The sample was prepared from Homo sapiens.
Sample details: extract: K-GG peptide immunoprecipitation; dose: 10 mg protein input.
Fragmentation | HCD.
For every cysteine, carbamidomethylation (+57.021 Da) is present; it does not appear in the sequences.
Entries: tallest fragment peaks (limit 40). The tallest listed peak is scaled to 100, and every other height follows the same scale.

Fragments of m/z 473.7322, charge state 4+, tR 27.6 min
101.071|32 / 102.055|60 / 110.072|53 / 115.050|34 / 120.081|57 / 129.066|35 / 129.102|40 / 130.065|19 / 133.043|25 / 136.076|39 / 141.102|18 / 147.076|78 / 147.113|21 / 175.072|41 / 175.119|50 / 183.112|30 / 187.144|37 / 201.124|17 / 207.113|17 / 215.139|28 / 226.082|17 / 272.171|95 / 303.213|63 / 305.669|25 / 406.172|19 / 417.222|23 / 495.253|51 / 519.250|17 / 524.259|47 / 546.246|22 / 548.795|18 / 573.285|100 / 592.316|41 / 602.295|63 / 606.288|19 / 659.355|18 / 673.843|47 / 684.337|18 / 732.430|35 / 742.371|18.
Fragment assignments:
mz,ion
102.055,imm. E
110.072,imm. H
115.050,y2-H2O
120.081,imm. F
136.076,imm. Y
147.076,a2
175.072,b2
495.253,y13 3+
524.259,y14 3+
548.795,y10 2+
573.285,y15 3+
592.316,y11 2+
602.295,y16 3+
606.288,b16 3+
673.843,y12 2+
742.371,y13 2+
Match: SSFSHYSGLKHEDKRGG (firm)
Theoretical neutral mass: 1890.8973 Da
Error: +1.3 ppm
Matched intensity: 52%
Backbone bonds with an ion: 8 of 16
Source protein: SERPINE1 mRNA-binding protein 1 (SERBP1, Q8NC51)
Residues whose order the peaks leave open: G8-G16